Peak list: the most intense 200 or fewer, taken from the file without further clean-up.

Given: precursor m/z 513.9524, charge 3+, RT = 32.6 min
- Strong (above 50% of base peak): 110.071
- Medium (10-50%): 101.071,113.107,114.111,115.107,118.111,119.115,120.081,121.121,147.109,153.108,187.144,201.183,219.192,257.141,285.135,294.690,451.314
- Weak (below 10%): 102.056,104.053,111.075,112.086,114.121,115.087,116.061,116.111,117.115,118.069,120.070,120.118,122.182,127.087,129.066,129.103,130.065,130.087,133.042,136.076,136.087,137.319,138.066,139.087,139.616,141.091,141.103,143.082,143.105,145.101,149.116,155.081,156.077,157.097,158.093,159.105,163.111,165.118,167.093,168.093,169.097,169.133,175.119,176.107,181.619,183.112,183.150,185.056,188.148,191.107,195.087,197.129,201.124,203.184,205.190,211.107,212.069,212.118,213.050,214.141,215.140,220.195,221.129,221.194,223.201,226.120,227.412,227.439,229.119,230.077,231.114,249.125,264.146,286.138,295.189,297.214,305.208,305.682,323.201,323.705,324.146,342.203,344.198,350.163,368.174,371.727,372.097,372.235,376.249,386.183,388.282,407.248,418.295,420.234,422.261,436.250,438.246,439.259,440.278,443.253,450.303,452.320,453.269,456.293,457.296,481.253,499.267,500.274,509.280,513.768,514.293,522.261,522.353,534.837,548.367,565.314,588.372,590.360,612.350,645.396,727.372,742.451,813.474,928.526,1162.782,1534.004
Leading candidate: HFTILDAPGHK(+304.21)
Reliability: 0.99
Modified residues: an iTRAQ 8-plex tag on K11
Molecular formula: C64[13C]7H110N19[15N]O18
Explained intensity: 62%
Bonds covered: 9 of 10
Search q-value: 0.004
Neutral mass: 1538.835 Da
What each peak is: 110.071 [imm H]; 121.121 [reporter]; 113.107 [reporter]; 114.111 [reporter]; 115.107 [reporter]; 119.115 [reporter]; 118.111 [reporter]; 451.314 [y1]; 285.135 [b2]; 257.141 [a2]; 294.690 [y2++]; 187.144 [internal TI-CO]; 371.727 [y4++]; 323.201 [y3++]; 742.451 [y4]; 645.396 [y3]; 215.140 [internal TI]; 141.103 [internal AP-CO]; 386.183 [b3]; 116.111 [reporter]; 588.372 [y2]; 195.087 [internal GH]; 111.075 [imm H isotope]; 167.093 [internal GH-CO]; 127.087 [internal PG-CO]; 229.119 [internal LD]; 727.372 [b6]; 114.121 [reporter]; 368.174 [b3-H2O]; 928.526 [y6]; 155.081 [internal PG]; 452.320 [y1 isotope]; 323.705 [y3++ isotope]; 813.474 [y5]; 286.138 [b2 isotope]; 169.097 [internal AP]; 120.118 [reporter]; 499.267 [b4]; 201.124 [internal LD-CO]; 407.248 [y5++]; 188.148 [internal TI-CO isotope]; 342.203 [internal ILD]; 197.129 [internal TI-H2O]; 117.115 [reporter]; 295.189 [y2++ isotope]; 612.350 [b5]; 481.253 [b4-H2O]

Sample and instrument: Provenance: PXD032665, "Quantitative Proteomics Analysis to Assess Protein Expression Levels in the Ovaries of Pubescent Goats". The sample analysed here came from Capra hircus. Proteins were proteolysed with trypsin. The spectra were recorded on Q Exactive HF.